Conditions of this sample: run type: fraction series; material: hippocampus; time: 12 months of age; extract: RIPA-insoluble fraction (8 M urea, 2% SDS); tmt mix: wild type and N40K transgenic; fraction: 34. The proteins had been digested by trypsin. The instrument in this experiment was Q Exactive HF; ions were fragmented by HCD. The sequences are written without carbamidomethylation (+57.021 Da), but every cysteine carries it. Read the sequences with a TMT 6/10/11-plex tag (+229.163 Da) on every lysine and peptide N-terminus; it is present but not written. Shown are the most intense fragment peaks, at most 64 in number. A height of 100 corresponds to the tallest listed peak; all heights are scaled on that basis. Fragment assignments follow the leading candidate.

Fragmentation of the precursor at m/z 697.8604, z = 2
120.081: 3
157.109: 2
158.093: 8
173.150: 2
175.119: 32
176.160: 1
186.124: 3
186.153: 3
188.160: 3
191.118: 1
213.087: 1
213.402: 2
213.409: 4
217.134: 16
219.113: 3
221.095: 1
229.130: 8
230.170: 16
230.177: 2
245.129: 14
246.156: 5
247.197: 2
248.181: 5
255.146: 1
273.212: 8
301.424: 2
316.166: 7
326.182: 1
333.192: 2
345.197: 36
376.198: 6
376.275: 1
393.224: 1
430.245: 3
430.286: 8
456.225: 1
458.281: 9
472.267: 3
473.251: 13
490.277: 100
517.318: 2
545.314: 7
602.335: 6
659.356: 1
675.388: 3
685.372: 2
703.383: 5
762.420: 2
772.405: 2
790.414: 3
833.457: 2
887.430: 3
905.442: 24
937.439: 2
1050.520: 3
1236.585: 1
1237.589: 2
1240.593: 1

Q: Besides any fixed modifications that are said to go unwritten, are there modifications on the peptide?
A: None.

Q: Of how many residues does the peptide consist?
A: A total of 11 residues.

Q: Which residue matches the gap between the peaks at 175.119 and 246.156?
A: Delta = 71.037; match: alanine (A) (residue mass 71.037).

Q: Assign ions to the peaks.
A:
- 175.119: y1
- 246.156: y2
- 393.224: y3
- 490.277: y4
- 937.439: y9
- 1050.520: y10
- 345.197: b1
- 458.281: b2
- 545.314: b3
- 602.335: b4
- 703.383: b5
- 790.414: b6
- 905.442: b7
- 157.109: y1-H2O
- 158.093: y1-NH3
- 229.130: y2-NH3
- 376.198: y3-NH3
- 472.267: y4-H2O
- 473.251: y4-NH3
- 685.372: b5-H2O
- 772.405: b6-H2O
- 887.430: b7-H2O
- 430.286: a2
- 517.318: a3
- 675.388: a5
- 762.420: a6
- 191.118: internal-FA-CO
- 213.087: internal-DP
- 217.134: internal-PF-CO
- 219.113: internal-FA
- 245.129: internal-PF
- 316.166: internal-PFA
- 120.081: F immonium
- 230.170: cleaved tag

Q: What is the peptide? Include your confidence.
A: DISGTSDPFAR 0.99

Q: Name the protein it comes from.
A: RasGAP-activating-like protein 1 (Rasal1, Q9Z268), residues 149 to 159.